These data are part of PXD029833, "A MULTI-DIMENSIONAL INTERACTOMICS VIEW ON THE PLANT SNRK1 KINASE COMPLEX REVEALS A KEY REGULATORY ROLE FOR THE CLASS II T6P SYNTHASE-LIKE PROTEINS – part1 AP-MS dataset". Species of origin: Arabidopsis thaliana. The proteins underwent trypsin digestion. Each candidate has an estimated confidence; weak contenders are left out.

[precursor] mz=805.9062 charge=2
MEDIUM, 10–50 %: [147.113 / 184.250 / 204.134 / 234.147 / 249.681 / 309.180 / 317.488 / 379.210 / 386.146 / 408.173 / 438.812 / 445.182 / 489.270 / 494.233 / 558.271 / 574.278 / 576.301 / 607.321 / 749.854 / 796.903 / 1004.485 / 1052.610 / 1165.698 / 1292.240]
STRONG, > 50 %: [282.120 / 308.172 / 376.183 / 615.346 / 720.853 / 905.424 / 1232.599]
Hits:
1. LGHADLVEEASLGDGK 99%
PTMs: none | Mass error: +1.9 ppm | Share of listed intensity explained: 57% | Bonds covered: 11 of 15 | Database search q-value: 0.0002 | Precursor neutral mass: 1609.798 Da | Residues whose order the peaks leave open: L1-G2, E8-A10, G13-D14
Ions assigned:
- y1, 147.113
- y2, 204.134
- b3, 308.172
- y4, 376.183
- b4, 379.210
- y5, 489.270
- b5, 494.233
- y6, 576.301
- b6, 607.321
- y14^2+, 720.853
- prec-H2O^2+, 796.903
- y9, 905.424
- y10, 1004.485
- y12, 1232.599